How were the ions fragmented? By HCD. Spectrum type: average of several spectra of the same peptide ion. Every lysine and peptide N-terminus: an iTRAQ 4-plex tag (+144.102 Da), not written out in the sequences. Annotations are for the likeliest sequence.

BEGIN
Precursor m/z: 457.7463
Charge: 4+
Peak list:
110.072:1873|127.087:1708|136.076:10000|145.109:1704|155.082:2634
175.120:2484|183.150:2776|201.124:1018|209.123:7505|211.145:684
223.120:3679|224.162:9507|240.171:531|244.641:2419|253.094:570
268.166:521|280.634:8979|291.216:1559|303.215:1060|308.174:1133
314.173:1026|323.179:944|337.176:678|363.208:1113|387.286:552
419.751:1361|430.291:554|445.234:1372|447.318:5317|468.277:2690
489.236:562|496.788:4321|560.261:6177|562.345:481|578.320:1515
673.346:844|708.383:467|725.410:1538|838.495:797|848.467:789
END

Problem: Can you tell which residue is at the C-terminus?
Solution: Arginine, symbol R.

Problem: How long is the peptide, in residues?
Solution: The peptide has 12 residues.

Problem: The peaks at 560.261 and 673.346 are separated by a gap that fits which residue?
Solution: The match is leucine or isoleucine (L/I): gap 113.085, residue mass 113.084.

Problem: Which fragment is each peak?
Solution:
- imm H, 110.072
- GP-CO internal, 127.087
- imm Y, 136.076
- intact tag, 145.109
- GP internal, 155.082
- y1, 175.120
- PI-CO internal, 183.150
- PI internal, 211.145
- b2²⁺, 223.120
- y2²⁺, 224.162
- HD internal, 253.094
- GPI internal, 268.166
- b3²⁺, 280.634
- b1, 308.174
- b4²⁺, 337.176
- y4²⁺, 363.208
- y5²⁺, 419.751
- y2-NH3, 430.291
- b2, 445.234
- y2, 447.318
- y6²⁺, 468.277
- PIYD internal, 489.236
- y7²⁺, 496.788
- b3, 560.261
- y3, 562.345
- y8²⁺, 578.320
- b4, 673.346
- y4-NH3, 708.383
- y4, 725.410
- y5, 838.495

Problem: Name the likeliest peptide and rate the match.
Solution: YHDLYGPIYDKR [near certain]